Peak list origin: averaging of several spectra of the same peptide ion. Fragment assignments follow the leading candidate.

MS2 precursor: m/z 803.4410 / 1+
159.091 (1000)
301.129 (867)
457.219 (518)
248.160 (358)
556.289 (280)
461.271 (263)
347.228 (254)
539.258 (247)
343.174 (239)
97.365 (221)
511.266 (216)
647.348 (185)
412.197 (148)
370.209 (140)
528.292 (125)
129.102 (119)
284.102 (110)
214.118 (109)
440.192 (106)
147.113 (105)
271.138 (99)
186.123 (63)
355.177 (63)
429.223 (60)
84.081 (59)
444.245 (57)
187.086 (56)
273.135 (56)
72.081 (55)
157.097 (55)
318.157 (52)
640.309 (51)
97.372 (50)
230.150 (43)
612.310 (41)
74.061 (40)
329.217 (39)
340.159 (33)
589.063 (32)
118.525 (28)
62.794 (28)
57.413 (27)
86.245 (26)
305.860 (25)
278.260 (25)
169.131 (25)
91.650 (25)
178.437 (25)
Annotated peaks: 147.113 y1 +K, 248.160 y2 +T, 347.228 y3 +V, 461.271 y4 +N, 647.348 y5 +W, 157.097 b2 +GV, 343.174 b3 +W, 457.219 b4 +N, 556.289 b5 +V, 230.150 y2-H2O, 329.217 y3-H2O, 444.245 y4-NH3, 440.192 b4-NH3, 539.258 b5-NH3, 640.309 b6-NH3, 129.102 a2, 429.223 a4, 528.292 a5, 186.123 internal NV-CO, 214.118 internal NV, 273.135 internal WN-CO, 301.129 internal WN, 72.081 Imm-V, 74.061 Imm-T, 84.081 Imm-K-NH3, 159.091 Imm-W
Rank 1: GVWNVTK [confident]
Modifications: none
Elemental formula: C37H58N10O10
Monoisotopic mass: 802.4337 Da
Intensity explained: 78%

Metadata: Sample from Escherichia coli. Tandem mass spectra were obtained by HCD.